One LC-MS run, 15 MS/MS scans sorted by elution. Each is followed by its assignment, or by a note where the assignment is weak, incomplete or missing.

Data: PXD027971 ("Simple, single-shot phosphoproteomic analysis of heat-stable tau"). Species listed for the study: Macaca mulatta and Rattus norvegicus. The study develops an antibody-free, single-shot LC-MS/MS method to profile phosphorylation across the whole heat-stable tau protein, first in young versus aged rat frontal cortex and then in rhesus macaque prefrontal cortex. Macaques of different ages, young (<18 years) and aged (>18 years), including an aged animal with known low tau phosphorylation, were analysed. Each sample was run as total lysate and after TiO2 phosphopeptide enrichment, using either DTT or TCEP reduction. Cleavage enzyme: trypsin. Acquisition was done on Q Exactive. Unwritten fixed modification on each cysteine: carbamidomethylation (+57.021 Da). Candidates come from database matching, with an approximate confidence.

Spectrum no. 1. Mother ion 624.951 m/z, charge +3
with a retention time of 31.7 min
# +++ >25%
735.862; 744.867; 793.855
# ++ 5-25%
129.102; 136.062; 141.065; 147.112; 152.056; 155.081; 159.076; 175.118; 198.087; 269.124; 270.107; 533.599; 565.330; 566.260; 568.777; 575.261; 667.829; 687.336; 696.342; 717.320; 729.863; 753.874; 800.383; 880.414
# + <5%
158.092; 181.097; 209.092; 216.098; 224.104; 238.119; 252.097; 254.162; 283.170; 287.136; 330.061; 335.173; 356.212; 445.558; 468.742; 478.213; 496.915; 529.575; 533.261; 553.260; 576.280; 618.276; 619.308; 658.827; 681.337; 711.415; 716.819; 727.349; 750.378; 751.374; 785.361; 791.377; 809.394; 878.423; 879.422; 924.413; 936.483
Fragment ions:
  175.12 y(1) +R
  565.33 y(4) +PHR
  283.17 y(4)²⁺
  716.82 y(12)²⁺
  793.86 y(14)²⁺ +PG
  529.58 y(14)³⁺
  159.08 b(2) +AS
  287.14 b(3) +Q
  158.09 y(1)-NH3
  936.48 y(8)-H3PO4
  468.74 y(8)-H3PO4²⁺
  533.26 y(9)-H3PO4²⁺
  568.78 y(10)-H3PO4²⁺
  619.31 y(11)-H3PO4²⁺
  667.83 y(12)-H3PO4²⁺
  696.34 y(13)-H3PO4²⁺
  744.87 y(14)-H3PO4²⁺
  141.07 b(2)-H2O
  269.12 b(3)-H2O
  270.11 b(3)-NH3
  155.08 internal PG
  198.09 internal SQ-H2O
  216.10 internal SQ
  553.26 internal PGPTAE
  717.32 y(12)²⁺ isotope
Interpretation: ASQPGPTAESQSS[Phospho]PHRR [65%]; ASQPGPTAES[Phospho]QSSPHRR [20%]; ASQPGPTAESQS[Phospho]SPHRR [15%]
The peaks do not settle the modification site.

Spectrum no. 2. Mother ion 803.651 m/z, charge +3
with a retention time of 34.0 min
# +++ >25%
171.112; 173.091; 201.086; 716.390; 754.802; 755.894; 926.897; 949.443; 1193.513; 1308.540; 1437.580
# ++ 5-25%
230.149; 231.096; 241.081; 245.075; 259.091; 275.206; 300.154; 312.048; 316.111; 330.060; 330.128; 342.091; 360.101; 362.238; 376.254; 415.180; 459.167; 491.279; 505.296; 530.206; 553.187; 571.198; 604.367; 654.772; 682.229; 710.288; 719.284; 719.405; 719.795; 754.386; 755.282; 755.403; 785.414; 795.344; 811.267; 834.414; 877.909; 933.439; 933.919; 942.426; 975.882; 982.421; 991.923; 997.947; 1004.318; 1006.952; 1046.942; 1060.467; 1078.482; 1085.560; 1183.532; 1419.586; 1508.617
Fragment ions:
  275.21 y(2) +KK
  362.24 y(3) +S
  491.28 y(4) +E
  716.39 y(6) +PQ
  1183.53 y(10)
  975.88 y(17)²⁺
  201.09 b(2) +AE
  330.13 b(3) +E
  459.17 b(4) +E
  785.41 y(7)-H3PO4
  1085.56 y(10)-H3PO4
  926.90 y(17)-H3PO4²⁺
  173.09 a(2)
  316.11 internal EEG
Interpretation: AEEEGGS[Phospho]EEEVGDKS[Phospho]PQESKK [90%]
Probably mixed in: VAEDDEDDDVETKK/2 at m/z 804.35, with b(2) 171.11, b(3) 300.15, y(3) 376.25, b(4) 415.18, y(4) 505.30, b(5) 530.21, y(5) 604.37, y(7) 834.41, y(8) 949.44, y(9) 1078.48, y(10) 1193.51, y(11) 1308.54, y(12) 1437.58, y(13) 1508.62

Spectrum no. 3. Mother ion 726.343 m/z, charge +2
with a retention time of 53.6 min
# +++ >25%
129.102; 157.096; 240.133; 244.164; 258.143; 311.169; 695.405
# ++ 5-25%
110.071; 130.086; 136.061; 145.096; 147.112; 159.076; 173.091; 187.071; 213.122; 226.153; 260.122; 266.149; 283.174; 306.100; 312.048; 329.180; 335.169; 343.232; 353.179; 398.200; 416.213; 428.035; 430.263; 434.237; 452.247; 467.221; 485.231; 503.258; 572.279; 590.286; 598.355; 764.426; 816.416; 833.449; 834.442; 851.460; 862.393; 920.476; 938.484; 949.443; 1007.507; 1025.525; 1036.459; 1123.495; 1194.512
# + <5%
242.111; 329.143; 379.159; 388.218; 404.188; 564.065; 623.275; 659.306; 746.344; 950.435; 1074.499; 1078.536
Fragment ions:
  147.11 y(1) +K
  244.16 y(2) +P
  343.23 y(3) +V
  430.26 y(4) +S
  598.36 y(6) +PA
  695.41 y(7) +P
  1036.46 y(10) +SSS[Phospho]
  1123.50 y(11) +S
  157.10 b(2) +GV
  258.14 b(3) +T
  329.18 b(4) +A
  416.21 b(5) +S
  130.09 y(1)-NH3
  226.15 y(2)-H2O
  764.43 y(8)-H3PO4
  851.46 y(9)-H3PO4
  938.48 y(10)-H3PO4
  1025.53 y(11)-H3PO4
  240.13 b(3)-H2O
  311.17 b(4)-H2O
  398.20 b(5)-H2O
  485.23 b(6)-H2O
  129.10 a(2)
  388.22 a(5)
  145.10 internal TA-CO
  159.08 internal AS
  173.09 internal TA
  242.11 internal TAS-H2O
  260.12 internal TAS
  266.15 internal PPA
  353.18 internal PPAS
  452.25 internal PPASV
Interpretation: GVTASSSS[Phospho]PPASVPK [95%]

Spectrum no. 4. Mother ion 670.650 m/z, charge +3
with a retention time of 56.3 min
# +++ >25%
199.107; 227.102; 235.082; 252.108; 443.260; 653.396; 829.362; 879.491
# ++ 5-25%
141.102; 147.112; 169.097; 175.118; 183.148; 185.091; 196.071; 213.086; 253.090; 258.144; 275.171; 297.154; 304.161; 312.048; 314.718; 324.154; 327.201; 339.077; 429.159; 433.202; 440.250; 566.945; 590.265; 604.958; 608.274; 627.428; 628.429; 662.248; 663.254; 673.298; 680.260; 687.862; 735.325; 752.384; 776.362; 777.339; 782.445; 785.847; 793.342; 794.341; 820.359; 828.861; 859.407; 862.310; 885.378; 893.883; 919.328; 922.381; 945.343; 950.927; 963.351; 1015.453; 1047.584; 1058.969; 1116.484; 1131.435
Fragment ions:
  147.11 y(1) +K
  275.17 y(2) +Q
  443.26 y(4) +PA
  653.40 y(6) +PI
  327.20 y(6)²⁺
  782.45 y(7) +E
  879.49 y(8) +P
  440.25 y(8)²⁺
  1047.58 y(10) +PA
  862.31 b(8)
  963.35 b(9) +T
  1131.44 b(11) +PA
  258.14 y(2)-NH3
  945.34 b(9)-H2O
  297.15 internal PAQ
  324.15 internal PEP
  608.27 internal PSHGQT
Interpretation: SST[Phospho]PSHGQTPAPEPIPAQK [40%]; SSTPS[Phospho]HGQTPAPEPIPAQK [15%]; S[Phospho]STPSHGQTPAPEPIPAQK [15%]; SS[Phospho]TPSHGQTPAPEPIPAQK [15%]
The peaks do not settle the modification site.

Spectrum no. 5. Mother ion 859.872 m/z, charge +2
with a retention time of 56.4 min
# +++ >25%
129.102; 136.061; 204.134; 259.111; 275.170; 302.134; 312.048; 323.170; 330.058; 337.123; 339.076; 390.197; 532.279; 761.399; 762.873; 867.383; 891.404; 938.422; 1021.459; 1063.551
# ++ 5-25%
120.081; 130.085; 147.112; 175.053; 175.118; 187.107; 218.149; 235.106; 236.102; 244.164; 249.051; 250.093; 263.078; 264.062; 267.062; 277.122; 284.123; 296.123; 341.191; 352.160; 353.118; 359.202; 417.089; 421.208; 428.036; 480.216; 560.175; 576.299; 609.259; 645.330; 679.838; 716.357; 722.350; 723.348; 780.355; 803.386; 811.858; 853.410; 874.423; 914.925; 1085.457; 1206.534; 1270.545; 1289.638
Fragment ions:
  147.11 y(1) +K
  204.13 y(2) +G
  275.17 y(3) +A
  390.20 y(4) +D
  576.30 y(6) +SV
  780.36 y(8) +GM[Oxidation]
  867.38 y(9) +S
  938.42 y(10) +A
  1085.46 y(11) +M[Oxidation]
  1270.55 y(13) +GQ
  187.11 b(2) +VS
  302.13 b(3) +D
  129.10 y(1)-H2O
  130.09 y(1)-NH3
  716.36 y(8)-CH4SO
  803.39 y(9)-CH4SO
  874.42 y(10)-CH4SO
  1021.46 y(11)-CH4SO
  1206.53 y(13)-CH4SO
  284.12 b(3)-H2O
  120.08 F immonium
Interpretation: VSDFGQM[Oxidation]ASGM[Oxidation]SVDAGK [99%]

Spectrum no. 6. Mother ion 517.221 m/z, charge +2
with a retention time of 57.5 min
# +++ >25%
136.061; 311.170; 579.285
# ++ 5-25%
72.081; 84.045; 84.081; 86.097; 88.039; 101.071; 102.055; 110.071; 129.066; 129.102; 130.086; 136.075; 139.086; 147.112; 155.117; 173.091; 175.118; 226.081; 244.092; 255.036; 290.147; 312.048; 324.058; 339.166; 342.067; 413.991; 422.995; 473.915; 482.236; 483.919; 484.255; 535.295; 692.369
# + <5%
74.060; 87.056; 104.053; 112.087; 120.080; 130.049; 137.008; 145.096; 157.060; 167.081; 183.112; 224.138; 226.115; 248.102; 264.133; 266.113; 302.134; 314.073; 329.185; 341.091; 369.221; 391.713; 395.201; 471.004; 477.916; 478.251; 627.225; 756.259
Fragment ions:
  175.12 y(1) +R
  395.20 y(3) +YG
  482.24 y(4) +S
  579.29 y(5) +P
  290.15 y(5)²⁺
  692.37 y(6) +L
  255.04 b(2) +SS[Phospho]
  342.07 b(3) +S
  157.06 b(2)-H3PO4
  244.09 b(3)-H3PO4
  324.06 b(3)-H2O
  314.07 a(3)
  86.10 L/I immonium
  112.09 R-NH3 immonium
  136.08 Y immonium
Interpretation: SS[Phospho]SLPSYGR [65%]; S[Phospho]SSLPSYGR [35%]
The peaks do not settle the modification site.

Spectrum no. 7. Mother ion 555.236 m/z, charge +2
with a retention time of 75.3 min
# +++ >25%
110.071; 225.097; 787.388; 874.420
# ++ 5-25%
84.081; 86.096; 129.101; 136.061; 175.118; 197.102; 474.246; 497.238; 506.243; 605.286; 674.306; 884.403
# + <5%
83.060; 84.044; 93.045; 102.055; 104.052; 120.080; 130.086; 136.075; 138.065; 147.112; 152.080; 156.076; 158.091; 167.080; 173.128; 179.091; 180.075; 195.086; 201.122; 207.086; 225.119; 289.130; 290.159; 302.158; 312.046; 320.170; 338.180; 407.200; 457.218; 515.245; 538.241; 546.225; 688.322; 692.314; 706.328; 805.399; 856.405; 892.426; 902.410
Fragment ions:
  175.12 y(1) +R
  474.25 y(4) +PAM
  605.29 y(5) +M
  225.10 b(2) +HS
  338.18 b(3) +I
  158.09 y(1)-NH3
  289.13 y(2)-NH3
  457.22 y(4)-NH3
  674.31 y(6)-H3PO4
  787.39 y(7)-H3PO4
  874.42 y(8)-H3PO4
  207.09 b(2)-H2O
  320.17 b(3)-H2O
  407.20 b(4)-H3PO4
  538.24 b(5)-H3PO4
  706.33 b(7)-H3PO4
  197.10 a(2)
  506.24 prec-H3PO4²⁺
  546.23 prec-H2O²⁺
  173.13 internal SI-CO
  201.12 internal SI
  86.10 L/I immonium
  104.05 M immonium
  110.07 H immonium
Interpretation: HSIS[Phospho]MPAMR [99%]

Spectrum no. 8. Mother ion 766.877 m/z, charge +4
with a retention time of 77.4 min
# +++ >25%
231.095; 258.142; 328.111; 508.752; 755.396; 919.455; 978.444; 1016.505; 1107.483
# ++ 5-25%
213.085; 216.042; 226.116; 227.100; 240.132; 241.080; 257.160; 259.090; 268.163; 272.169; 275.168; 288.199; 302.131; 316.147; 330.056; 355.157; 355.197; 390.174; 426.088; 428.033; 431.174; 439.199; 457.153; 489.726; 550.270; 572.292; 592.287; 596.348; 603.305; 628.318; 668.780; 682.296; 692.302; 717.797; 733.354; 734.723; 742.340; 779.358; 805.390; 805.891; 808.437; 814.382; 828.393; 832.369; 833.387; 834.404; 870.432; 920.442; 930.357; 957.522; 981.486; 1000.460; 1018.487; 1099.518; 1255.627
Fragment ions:
  275.17 y(2) +QK
  592.29 y(5) +TTD
  919.46 y(8) +PMV
  1016.51 y(9) +P
  508.75 y(9)²⁺
  978.44 y(17)²⁺
  231.10 b(2) +TE
  302.13 b(3) +A
  431.17 b(4) +E
  755.40 b(7) +KPV
  981.49 b(9) +PE
  870.43 b(16)²⁺
  257.16 y(2)-H2O
  258.14 y(2)-NH3
  1099.52 y(10)-H3PO4
  550.27 y(10)-H3PO4²⁺
  213.09 b(2)-H2O
  355.20 internal EKP
Interpretation: TEAEKPVPEKETASIEKT[Phospho]PPMVTTDQK [85%]

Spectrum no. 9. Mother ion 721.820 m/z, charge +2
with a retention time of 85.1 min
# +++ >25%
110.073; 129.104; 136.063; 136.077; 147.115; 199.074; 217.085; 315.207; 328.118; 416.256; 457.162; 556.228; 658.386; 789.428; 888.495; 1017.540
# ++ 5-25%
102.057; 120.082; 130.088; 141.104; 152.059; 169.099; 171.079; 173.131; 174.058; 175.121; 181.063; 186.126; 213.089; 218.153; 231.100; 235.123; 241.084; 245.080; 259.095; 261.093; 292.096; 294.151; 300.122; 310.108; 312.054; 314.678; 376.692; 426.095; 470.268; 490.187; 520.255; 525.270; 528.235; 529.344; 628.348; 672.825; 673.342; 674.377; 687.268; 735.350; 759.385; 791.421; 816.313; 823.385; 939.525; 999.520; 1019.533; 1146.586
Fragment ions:
  175.12 y(1) +R
  416.26 y(3) +LQ
  888.50 y(7)
  1017.54 y(8) +E
  1146.59 y(9) +E
  426.10 b(3) +[Acetyl]-S[Phospho]SE
  999.52 y(8)-H2O
  199.07 b(2)-H3PO4
  328.12 b(3)-H3PO4
  457.16 b(4)-H3PO4
  672.83 prec-H3PO4²⁺
Interpretation: [Acetyl]-S[Phospho]SEELACKLQR [60%]; [Acetyl]-SS[Phospho]EELACKLQR [35%]
The peaks do not settle the modification site.

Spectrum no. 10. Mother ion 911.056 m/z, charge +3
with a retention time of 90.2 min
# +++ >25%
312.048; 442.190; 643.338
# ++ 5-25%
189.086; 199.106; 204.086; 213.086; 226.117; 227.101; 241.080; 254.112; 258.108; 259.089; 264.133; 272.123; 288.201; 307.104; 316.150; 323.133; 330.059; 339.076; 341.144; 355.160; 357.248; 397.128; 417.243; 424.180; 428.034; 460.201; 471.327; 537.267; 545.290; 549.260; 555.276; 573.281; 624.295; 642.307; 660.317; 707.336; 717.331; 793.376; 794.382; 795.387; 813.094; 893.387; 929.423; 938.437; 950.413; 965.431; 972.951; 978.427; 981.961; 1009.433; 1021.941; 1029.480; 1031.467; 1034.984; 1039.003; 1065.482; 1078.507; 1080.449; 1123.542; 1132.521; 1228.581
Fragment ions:
  288.20 y(2) +LR
  417.24 y(3) +E
  643.34 y(5) +PE
  272.12 b(3) +SPS
  460.20 b(5) +ST
  573.28 b(6) +L
  660.32 b(7) +S
  717.33 b(8) +G
  929.42 b(10) +PD
  254.11 b(3)-H2O
  341.14 b(4)-H2O
  442.19 b(5)-H2O
  555.28 b(6)-H2O
  642.31 b(7)-H2O
  545.29 a(6)
Interpretation: SPSSTLSGPDLAGHSSSATS[Phospho]T[Phospho]PEELR [10%]; SPSSTLSGPDLAGHSS[Phospho]S[Phospho]ATSTPEELR [5%]; SPSSTLSGPDLAGHS[Phospho]S[Phospho]SATSTPEELR [5%]; SPSSTLSGPDLAGHSS[Phospho]SATS[Phospho]TPEELR [5%]
The peaks do not settle the modification site.

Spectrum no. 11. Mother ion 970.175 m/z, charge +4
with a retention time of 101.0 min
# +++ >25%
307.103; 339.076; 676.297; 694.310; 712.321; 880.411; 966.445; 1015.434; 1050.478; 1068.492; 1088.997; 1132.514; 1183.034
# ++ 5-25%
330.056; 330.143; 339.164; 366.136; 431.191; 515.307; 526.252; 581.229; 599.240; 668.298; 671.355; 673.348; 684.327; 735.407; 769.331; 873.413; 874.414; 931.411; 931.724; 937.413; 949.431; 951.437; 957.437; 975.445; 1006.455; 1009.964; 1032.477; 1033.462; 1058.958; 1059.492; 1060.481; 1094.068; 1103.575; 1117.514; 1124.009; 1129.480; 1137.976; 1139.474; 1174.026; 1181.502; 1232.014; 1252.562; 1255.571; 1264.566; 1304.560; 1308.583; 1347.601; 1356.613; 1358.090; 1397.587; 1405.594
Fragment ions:
  515.31 y(4)
  769.33 y(6) +SS[Phospho]
  1015.43 y(18)²⁺
  1058.96 y(19)²⁺ +S
  1137.98 y(21)²⁺ +GT
  1181.50 y(22)²⁺ +S
  1232.01 y(23)²⁺ +T
  1405.59 y(26)²⁺ +PSY
  937.41 y(26)³⁺
  599.24 b(6)
  712.32 b(7) +L
  880.41 b(9) +PA
  1068.49 b(11) +ST
  1252.56 b(13) +PS
  1124.01 b(23)²⁺
  671.36 y(6)-H3PO4
  873.41 y(8)-H3PO4
  966.45 y(18)-H3PO4²⁺
  1009.96 y(19)-H3PO4²⁺
  1060.48 y(20)-H3PO4²⁺
  1089.00 y(21)-H3PO4²⁺
  1129.48 y(21)-NH3²⁺
  1132.51 y(22)-H3PO4²⁺
  1183.03 y(23)-H3PO4²⁺
  1264.57 y(24)-H3PO4²⁺
  1304.56 y(24)-H2O²⁺
  1356.61 y(26)-H3PO4²⁺
  581.23 b(6)-H2O
  694.31 b(7)-H2O
  949.43 b(10)-H2O
  1050.48 b(11)-H2O
  684.33 a(7)
Interpretation: GEHSSTLPASTPSYTSGTSPTSLSSLEEDSDSS[Phospho]PSRR [60%]; GEHSSTLPASTPSYTSGTSPTSLSSLEEDSDS[Phospho]SPSRR [15%]
The peaks do not settle the modification site.

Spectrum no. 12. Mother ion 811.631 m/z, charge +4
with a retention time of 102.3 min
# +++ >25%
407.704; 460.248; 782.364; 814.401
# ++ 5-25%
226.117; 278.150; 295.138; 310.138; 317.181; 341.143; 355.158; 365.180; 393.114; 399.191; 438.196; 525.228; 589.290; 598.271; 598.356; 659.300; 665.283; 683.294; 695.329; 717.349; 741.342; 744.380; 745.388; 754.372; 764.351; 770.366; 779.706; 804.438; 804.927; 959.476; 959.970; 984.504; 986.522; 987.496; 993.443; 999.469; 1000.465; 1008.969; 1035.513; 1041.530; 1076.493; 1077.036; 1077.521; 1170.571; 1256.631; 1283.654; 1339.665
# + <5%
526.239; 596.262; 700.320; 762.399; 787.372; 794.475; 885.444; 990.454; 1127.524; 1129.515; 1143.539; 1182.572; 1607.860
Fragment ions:
  460.25 y(4)
  589.29 y(5) +E
  717.35 y(6) +Q
  814.40 y(7) +P
  407.70 y(7)²⁺
  984.50 y(9) +GL
  1041.53 y(10) +G
  1170.57 y(11) +E
  1283.65 y(12) +L
  1607.86 y(15) +PVK
  804.44 y(15)²⁺
  1035.51 y(19)²⁺
  741.34 y(27)⁴⁺
  525.23 b(5)
  683.29 b(7) +SA
  782.36 b(8) +V
  700.32 y(6)-NH3
  399.19 y(7)-NH3²⁺
  986.52 y(19)-H3PO4²⁺
  1077.04 y(20)-H3PO4²⁺
  1182.57 y(22)-H3PO4²⁺
  665.28 b(7)-H2O
  764.35 b(8)-H2O
  1076.49 b(11)-H3PO4
  754.37 a(8)
  226.12 internal PQ
  310.14 internal PPD
  341.14 internal PDQ
  355.16 internal PQE
  393.11 internal PNT[Phospho]
  438.20 internal PPDQ
  596.26 internal PPDQSA
Interpretation: SPPDQSAVPNT[Phospho]PPST[Phospho]PVKLEGGLPQEPTSR [55%]; SPPDQSAVPNT[Phospho]PPS[Phospho]TPVKLEGGLPQEPTSR [35%]
The peaks do not settle the modification site.

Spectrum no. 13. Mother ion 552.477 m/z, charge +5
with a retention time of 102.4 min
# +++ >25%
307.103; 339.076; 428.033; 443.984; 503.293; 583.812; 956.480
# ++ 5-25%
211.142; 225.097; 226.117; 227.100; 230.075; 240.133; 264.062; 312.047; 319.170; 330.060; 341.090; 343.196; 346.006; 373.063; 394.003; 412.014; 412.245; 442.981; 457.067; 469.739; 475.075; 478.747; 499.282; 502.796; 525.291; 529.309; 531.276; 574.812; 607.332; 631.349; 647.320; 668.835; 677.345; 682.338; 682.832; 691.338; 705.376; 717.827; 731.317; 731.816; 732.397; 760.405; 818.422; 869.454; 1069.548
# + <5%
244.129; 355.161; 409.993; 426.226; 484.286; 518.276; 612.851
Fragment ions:
  319.17 y(3) +GSR
  503.29 y(5) +AI
  631.35 y(6) +Q
  732.40 y(7) +T
  869.45 y(8) +H
  956.48 y(9) +S
  478.75 y(9)²⁺
  583.81 y(11)²⁺ +PI
  426.23 y(8)-H2O²⁺
  469.74 y(9)-H2O²⁺
  574.81 y(11)-H2O²⁺
  240.13 b(2)-H2O
  355.16 b(3)-H2O
  691.34 b(12)-H3PO4²⁺
  731.32 b(12)-H2O²⁺
  731.82 b(12)-NH3²⁺
Interpretation: EKDRQS[Phospho]PLHGNHIPISHTQAIGSR [90%]

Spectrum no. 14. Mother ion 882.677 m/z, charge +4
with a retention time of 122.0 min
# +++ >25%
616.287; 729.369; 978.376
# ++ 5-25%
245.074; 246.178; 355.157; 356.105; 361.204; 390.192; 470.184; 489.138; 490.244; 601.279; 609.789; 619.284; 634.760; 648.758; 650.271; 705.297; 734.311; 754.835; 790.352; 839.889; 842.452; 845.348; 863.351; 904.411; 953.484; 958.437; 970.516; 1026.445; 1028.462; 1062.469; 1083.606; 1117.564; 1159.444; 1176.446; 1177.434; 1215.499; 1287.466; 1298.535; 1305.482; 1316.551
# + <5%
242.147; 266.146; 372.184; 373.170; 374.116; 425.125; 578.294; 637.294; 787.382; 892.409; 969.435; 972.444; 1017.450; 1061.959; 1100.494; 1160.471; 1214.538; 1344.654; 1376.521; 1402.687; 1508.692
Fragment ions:
  390.19 y(3) +QDK
  616.29 y(5) +PE
  729.37 y(6) +L
  842.45 y(7) +L
  970.52 y(8) +Q
  1083.61 y(9) +I
  1344.65 y(11) +CT
  1100.49 b(10)
  1215.50 b(11) +D
  1316.55 b(12) +T
  892.41 b(17)²⁺
  372.18 y(3)-H2O
  373.17 y(3)-NH3
  953.48 y(8)-NH3
  578.29 b(6)-H3PO4
  1298.54 b(12)-H2O
  609.79 b(12)-H3PO4²⁺
  650.27 b(12)-NH3²⁺
  1214.54 b(24)-NH3²⁺
  242.15 internal IAG
  355.16 internal PEQ
  470.18 internal PEQD
Interpretation: GPPTRS[Phospho]PQAQDTPVSIAGGQTGCTIQLLPEQDK [80%]; GPPT[Phospho]RSPQAQDTPVSIAGGQTGCTIQLLPEQDK [10%]
The peaks do not settle the modification site.

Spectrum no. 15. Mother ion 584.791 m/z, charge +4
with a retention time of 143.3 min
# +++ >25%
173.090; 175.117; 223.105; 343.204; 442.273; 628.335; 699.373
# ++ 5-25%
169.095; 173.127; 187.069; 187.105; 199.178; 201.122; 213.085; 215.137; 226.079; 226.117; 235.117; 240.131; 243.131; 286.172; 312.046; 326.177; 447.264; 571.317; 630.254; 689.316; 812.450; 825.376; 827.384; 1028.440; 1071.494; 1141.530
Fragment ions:
  175.12 y(1) +R
  343.20 y(3) +PA
  442.27 y(4) +V
  571.32 y(5) +E
  699.37 y(7) +AG
  812.45 y(8) +L
  173.09 b(2) +TA
  286.17 b(3) +L
  326.18 y(3)-NH3
  1071.49 b(12)-H3PO4
  169.10 internal PA
  187.07 internal GE
  215.14 internal EL-CO
  243.13 internal EL
Interpretation: TALPTSGS[Phospho]STGELELLAGEVPAR [25%]; TALPTS[Phospho]GSSTGELELLAGEVPAR [20%]; TALPTSGSS[Phospho]TGELELLAGEVPAR [20%]; TALPT[Phospho]SGSSTGELELLAGEVPAR [10%]
The peaks do not settle the modification site.